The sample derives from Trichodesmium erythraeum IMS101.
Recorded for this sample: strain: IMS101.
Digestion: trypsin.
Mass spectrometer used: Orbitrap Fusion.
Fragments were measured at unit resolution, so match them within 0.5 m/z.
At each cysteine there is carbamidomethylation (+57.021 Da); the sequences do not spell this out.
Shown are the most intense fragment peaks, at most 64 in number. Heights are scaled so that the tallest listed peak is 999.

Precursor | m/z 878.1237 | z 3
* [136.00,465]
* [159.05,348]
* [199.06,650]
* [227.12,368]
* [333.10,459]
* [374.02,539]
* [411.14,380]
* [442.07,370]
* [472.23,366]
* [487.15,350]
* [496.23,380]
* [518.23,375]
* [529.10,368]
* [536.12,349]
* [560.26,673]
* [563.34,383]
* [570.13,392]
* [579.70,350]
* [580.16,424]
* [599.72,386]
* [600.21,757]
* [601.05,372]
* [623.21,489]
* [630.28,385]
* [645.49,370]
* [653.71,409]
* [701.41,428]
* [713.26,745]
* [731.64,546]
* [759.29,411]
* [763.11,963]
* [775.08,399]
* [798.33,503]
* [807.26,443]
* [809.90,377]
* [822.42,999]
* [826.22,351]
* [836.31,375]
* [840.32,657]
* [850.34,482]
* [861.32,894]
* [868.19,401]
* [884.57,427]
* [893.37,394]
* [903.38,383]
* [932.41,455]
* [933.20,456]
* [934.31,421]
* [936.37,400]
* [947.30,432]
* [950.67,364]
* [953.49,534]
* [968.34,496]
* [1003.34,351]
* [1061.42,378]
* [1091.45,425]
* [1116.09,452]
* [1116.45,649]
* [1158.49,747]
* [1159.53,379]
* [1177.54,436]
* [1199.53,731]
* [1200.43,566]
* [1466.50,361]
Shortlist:
  LLM(+15.99)LEHSIYTVASPEACAAILWK (99%)
Modifications: oxidation on M3; Theoretical neutral mass: 2631.3441 Da; Precursor mass error: +2.0 ppm; Measured neutral mass: 2631.349 Da; Order taken from the database: E5-I8, T10-A12, A19-L21, W22-K23
Ion assignments:
* [136.00,465] imm(Y)
* [159.05,348] imm(W)
* [199.06,650] a2
* [227.12,368] b2
* [333.10,459] y2
* [374.02,539] b3
* [411.14,380] ?
* [442.07,370] ?
* [472.23,366] ?
* [487.15,350] b4
* [496.23,380] ?
* [518.23,375] ?
* [529.10,368] ?
* [536.12,349] ?
* [560.26,673] ?
* [563.34,383] ?
* [570.13,392] ?
* [579.70,350] ?
* [580.16,424] ?
* [599.72,386] ?
* [600.21,757] ?
* [601.05,372] ?
* [623.21,489] y11 2+
* [630.28,385] y5
* [645.49,370] ?
* [653.71,409] ?
* [701.41,428] y6
* [713.26,745] ?
* [731.64,546] ?
* [759.29,411] y14 2+
* [763.11,963] ?
* [775.08,399] ?
* [798.33,503] ?
* [807.26,443] ?
* [809.90,377] ?
* [822.42,999] ?
* [826.22,351] ?
* [836.31,375] ?
* [840.32,657] b7 or y15 2+
* [850.34,482] ?
* [861.32,894] y7
* [868.19,401] ?
* [884.57,427] ?
* [893.37,394] ?
* [903.38,383] ?
* [932.41,455] y8
* [933.20,456] ?
* [934.31,421] ?
* [936.37,400] ?
* [947.30,432] ?
* [950.67,364] ?
* [953.49,534] b8
* [968.34,496] ?
* [1003.34,351] ?
* [1061.42,378] y9
* [1091.45,425] ?
* [1116.09,452] ?
* [1116.45,649] b9
* [1158.49,747] y10
* [1159.53,379] y10 iso1
* [1177.54,436] ?
* [1199.53,731] b10-H2O
* [1200.43,566] b10-H2O iso1
* [1466.50,361] ?